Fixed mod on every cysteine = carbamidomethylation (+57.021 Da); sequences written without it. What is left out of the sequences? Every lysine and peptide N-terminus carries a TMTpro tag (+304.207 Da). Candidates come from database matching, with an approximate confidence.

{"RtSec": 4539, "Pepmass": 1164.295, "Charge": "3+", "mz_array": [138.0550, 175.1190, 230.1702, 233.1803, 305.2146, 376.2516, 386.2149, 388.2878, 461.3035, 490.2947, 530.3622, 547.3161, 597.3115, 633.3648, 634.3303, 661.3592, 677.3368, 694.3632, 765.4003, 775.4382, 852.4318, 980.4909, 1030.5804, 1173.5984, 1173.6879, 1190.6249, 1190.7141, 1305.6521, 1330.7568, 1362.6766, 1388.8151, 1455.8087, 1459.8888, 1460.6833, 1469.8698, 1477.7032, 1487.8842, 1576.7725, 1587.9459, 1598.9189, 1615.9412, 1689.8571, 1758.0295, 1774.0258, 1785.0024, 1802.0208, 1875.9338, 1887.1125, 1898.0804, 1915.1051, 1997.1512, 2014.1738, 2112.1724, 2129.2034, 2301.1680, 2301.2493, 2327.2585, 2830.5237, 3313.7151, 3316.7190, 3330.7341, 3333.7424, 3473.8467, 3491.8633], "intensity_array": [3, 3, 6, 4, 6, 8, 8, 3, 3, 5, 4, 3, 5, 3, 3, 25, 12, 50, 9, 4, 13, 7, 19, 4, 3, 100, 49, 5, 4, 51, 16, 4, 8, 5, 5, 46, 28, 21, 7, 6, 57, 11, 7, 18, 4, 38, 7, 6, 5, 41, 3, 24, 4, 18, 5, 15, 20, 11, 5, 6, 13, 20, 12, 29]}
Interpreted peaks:
- 175.12: y1
- 386.21: y3
- 597.31: y5
- 694.36: y6
- 765.40: y7
- 852.43: y8
- 980.49: y9
- 1190.62: y11
- 1305.65: y12
- 1362.68: y13
- 1477.70: y14
- 1576.77: y15
- 1689.86: y16
- 1875.93: y17
- 2301.17: y21
- 2830.52: y23
- 376.25: b1
- 490.29: b2
- 547.32: b3
- 661.36: b4
- 1190.71: b6
- 1388.82: b8
- 1487.88: b9
- 1615.94: b10
- 1802.02: b11
- 1915.11: b12
- 2014.17: b13
- 2129.20: b14
- 2301.25: b16
- 677.34: y6-17
- 1173.60: y11-17
- 1460.68: y14-17
- 1173.69: b6-17
- 1469.87: b9-18
- 1598.92: b10-17
- 1785.00: b11-17
- 1898.08: b12-17
- 1997.15: b13-17
- 2112.17: b14-17
- 633.36: a4
- 1459.89: a9
- 1587.95: a10
- 1774.03: a11
- 1887.11: a12
- 530.36: internal PK
- 305.21: cleaved tag
Best match: ANGNPKPTVQWLVN[Deamidated]GDPLQSAPPNPNR
Est. probability: 0.99
Not ruled out: nothing close
Mods: deamidation on N14
Chemical formula: C142[13C]14H246N40[15N]4O46
Species: Rattus norvegicus
Residues whose order the peaks leave open: P5-K6, P7-T8, P17-L18, P23-N24, P25-N26

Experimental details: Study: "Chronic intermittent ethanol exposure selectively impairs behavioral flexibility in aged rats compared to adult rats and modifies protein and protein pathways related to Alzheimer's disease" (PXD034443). The sample analysed here came from Rattus norvegicus. Experimental condition: material: hippocampus; time: aged (70 weeks old at start); tmt mix: ethanol gavage and water gavage rats; fraction: 8. Protease for the digest: trypsin. Measured on Q Exactive HF.